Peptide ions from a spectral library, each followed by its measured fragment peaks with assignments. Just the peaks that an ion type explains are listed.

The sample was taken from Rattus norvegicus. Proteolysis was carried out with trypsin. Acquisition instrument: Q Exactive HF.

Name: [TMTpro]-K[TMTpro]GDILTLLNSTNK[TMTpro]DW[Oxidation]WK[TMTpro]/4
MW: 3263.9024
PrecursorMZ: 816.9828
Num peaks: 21
305.215 318 cleaved tag
451.320 999 y(1)+
637.400 249 y(2)+
821.464 813 y(3)-H2O+
839.473 252 y(3)+
909.565 994 b(3)+
954.500 198 y(4)+
1022.649 299 b(4)+
1135.733 534 b(5)+
1218.771 335 b(6)-H2O+
1236.781 604 b(6)+
1331.856 281 b(7)-H2O+
1349.867 667 b(7)+
1462.952 446 b(8)+
1576.996 288 b(9)+
1688.927 225 y(8)+
1802.971 304 y(9)+
1916.053 220 y(10)+
2029.139 153 y(11)+
2130.186 167 y(12)+
2426.446 322 b(14)+
Confidence: very likely

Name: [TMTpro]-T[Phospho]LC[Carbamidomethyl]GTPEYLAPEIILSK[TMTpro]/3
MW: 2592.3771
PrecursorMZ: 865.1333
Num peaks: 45
136.076 421 imm(Y)
169.097 34 internal AP
199.107 214 internal TP
199.180 45 internal II-CO
227.102 999 internal PE
227.175 34 internal II
298.140 107 internal APE
305.214 73 cleaved tag
340.186 482 internal PEI
390.166 259 internal PEY
411.223 65 internal LAPE
451.319 554 y(1)+
453.270 140 internal PEII
501.334 91 b(2)-H3PO4+
503.250 51 internal PEYL
538.351 939 y(2)+
566.354 38 internal PEIIL
574.286 57 internal PEYLA
651.435 694 y(3)+
661.370 39 b(3)-H3PO4+
718.387 43 b(4)-H3PO4+
759.343 109 b(3)+
764.519 474 y(4)+
816.363 58 b(4)+
819.434 289 b(5)-H3PO4+
877.603 125 y(5)+
899.400 727 b(5)-H2O+
917.411 467 b(5)+
996.453 44 b(6)-H2O+
1006.645 41 y(6)+
1045.529 152 b(7)-H3PO4+
1103.698 563 y(7)+
1125.495 188 b(7)-H2O+
1143.506 456 b(7)+
1174.734 72 y(8)+
1208.593 154 b(8)-H3PO4+
1278.574 41 a(8)+
1288.558 96 b(8)-H2O+
1306.569 266 b(8)+
1321.677 169 b(9)-H3PO4+
1392.714 229 b(10)-H3PO4+
1401.642 49 b(9)-H2O+
1419.653 159 b(9)+
1472.681 46 b(10)-H2O+
1490.691 261 b(10)+
Confidence: near certain

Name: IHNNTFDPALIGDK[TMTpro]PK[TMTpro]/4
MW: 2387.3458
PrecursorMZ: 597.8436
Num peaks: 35
110.071 113 imm(H)
120.081 135 imm(F)
141.102 66 internal PA-CO
169.097 105 internal PA
229.093 26 internal NN
251.150 128 b(2)+
263.103 30 internal FD
282.182 67 internal PAL
284.124 31 internal DPA
305.215 156 cleaved tag
365.193 49 b(3)+
451.320 180 y(1)+
530.362 37 y(2)-H2O+
548.374 696 y(2)+
580.284 82 b(5)+
605.358 244 internal GDK[TMTpro]
699.358 33 a(6)+
709.338 49 b(6)-H2O+
718.443 109 internal IGDK[TMTpro]
727.353 94 b(6)+
824.369 58 b(7)-H2O+
825.355 69 b(7)-NH3+
842.379 745 b(7)+
939.432 97 b(8)+
980.675 258 y(3)+
982.475 72 a(9)+
993.447 73 b(9)-NH3+
1010.469 563 b(9)+
1095.560 43 a(10)+
1123.555 201 b(10)+
1152.723 999 y(5)+
1265.808 473 y(6)+
1378.891 208 y(7)+
1449.929 45 y(8)+
1546.983 38 y(9)+
Confidence: near certain